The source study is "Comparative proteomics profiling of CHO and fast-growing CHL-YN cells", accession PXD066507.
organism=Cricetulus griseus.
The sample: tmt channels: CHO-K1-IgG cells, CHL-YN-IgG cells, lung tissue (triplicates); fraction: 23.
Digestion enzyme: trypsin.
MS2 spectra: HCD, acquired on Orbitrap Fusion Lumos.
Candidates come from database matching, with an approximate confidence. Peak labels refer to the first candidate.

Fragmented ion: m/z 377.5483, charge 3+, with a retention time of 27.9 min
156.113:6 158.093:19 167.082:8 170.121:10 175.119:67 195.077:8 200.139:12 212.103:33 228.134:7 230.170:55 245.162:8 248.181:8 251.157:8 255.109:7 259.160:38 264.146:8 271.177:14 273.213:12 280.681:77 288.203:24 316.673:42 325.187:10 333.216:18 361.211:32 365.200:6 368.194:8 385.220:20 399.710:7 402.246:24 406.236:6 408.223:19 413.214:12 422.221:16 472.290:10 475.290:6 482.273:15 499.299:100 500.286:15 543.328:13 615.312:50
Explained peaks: y1 at 175.119; y2 at 288.203; y3 at 402.246; y4 at 499.299; b1 at 361.211; b2^2 at 259.160; b3^2 at 316.673; b4^2 at 365.200; b5^2 at 422.221; y1-17 at 158.093; y2-17 at 271.177; y3-17 at 385.220; y4-17 at 482.273; b2-17 at 500.286; b3-17 at 615.312; b5-18^2 at 413.214; a1 at 333.216; int(NL-28) at 200.139; int(PN) at 212.103; int(NL) at 228.134; int(PNL) at 325.187; tag ion at 230.170
Proposed peptide: [+229.1629]-MRDPNLR, probability 0.99
Mods: a TMT 6/10/11-plex tag on the N-terminus
Formula: C44[13C]4H84N15[15N]O13S
Theoretical neutral mass: 1129.6229 Da
Mass error: +0.1 ppm
Matched intensity: 73%
Cleavages seen: 6 of 6
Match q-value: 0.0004
Species: Cricetulus griseus
Precursor neutral mass: 1129.623 Da
Stretches of unproven order: none